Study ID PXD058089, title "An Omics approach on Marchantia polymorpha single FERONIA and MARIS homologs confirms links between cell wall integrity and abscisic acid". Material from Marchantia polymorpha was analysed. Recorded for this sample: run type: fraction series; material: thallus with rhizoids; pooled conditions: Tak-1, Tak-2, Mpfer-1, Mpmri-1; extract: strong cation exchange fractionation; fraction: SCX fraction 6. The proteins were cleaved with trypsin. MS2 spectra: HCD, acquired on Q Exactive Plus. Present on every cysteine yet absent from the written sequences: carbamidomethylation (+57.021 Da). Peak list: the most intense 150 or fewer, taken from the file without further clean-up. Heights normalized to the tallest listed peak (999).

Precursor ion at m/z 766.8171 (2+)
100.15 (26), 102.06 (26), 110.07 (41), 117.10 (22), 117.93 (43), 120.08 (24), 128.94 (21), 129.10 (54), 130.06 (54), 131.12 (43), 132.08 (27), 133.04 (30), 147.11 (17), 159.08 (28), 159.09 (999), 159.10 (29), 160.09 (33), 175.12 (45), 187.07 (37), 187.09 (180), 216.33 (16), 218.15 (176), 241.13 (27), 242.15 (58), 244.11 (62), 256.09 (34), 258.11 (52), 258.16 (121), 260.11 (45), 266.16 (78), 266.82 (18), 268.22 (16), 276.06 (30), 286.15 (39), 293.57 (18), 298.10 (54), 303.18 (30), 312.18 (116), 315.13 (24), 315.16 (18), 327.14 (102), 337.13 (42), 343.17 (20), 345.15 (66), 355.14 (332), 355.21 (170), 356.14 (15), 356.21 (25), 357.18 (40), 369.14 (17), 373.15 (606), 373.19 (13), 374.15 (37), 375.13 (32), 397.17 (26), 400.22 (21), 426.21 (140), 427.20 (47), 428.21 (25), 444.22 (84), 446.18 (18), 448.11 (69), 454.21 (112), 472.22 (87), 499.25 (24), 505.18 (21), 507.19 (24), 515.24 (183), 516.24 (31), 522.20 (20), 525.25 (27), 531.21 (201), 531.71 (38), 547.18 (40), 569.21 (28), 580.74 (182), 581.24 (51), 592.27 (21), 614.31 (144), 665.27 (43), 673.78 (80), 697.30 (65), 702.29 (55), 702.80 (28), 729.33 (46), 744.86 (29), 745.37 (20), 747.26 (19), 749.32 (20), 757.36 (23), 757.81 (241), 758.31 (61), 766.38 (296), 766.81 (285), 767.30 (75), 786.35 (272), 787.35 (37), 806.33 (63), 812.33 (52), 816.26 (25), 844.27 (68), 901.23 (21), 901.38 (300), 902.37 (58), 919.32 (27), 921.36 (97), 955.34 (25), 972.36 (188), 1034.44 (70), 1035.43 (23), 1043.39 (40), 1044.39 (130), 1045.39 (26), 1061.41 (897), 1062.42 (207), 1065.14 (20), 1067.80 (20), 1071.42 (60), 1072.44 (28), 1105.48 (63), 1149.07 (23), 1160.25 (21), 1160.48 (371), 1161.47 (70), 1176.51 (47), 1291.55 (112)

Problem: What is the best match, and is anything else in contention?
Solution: EGWVCDGDVCHKA
Est. probability: 99%
Runners-up: none

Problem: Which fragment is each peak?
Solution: 159.09 W immonium, 1061.41 y9, 373.15 b3, 1160.48 y10, 355.14 b3-H2O, 901.38 y8, 766.81 parent++, 786.35 y7, 757.81 parent-H2O++, 1062.42 y9 isotope, 531.21 y9++, 515.24 y4, 580.74 y10++, 218.15 y2, 355.21 y3, 614.31 y5, 1044.39 y9-NH3, 258.16 internal WV-CO, 454.21 b4-H2O, 472.22 b4, 444.22 a4, 673.78 y11++, 266.16 internal HK, 448.11 internal CDGD, 345.15 a3, 244.11 internal GW, 758.31 parent-H2O++ isotope, 702.29 y12++, 298.10 internal CH, 581.24 y10++ isotope, 729.33 y6, 260.11 internal VC, 665.27 y11-NH3++, 110.07 H immonium, 1043.39 y9-H2O, 286.15 internal WV, 531.71 y9++ isotope, 787.35 y7 isotope, 374.15 b3 isotope, 187.07 b2, 160.09 W immonium isotope, 375.13 internal VCD, 516.24 y4 isotope, 133.04 C(cam) immonium, 276.06 internal CD, 702.80 y12++ isotope, 159.08 a2, 919.32 b8, 1045.39 y9-NH3 isotope, 102.06 a1, 397.17 internal VCH, 356.21 y3 isotope, 522.20 y9-H2O++
Apparently also in the isolation window: LQDAAIDTYDDHR [z=2] - 175.12 y1, 242.15 b2, 312.18 y2, 357.18 b3, 427.20 y3, 428.21 b4, 499.25 b5, 921.36 y7, 1291.55 y11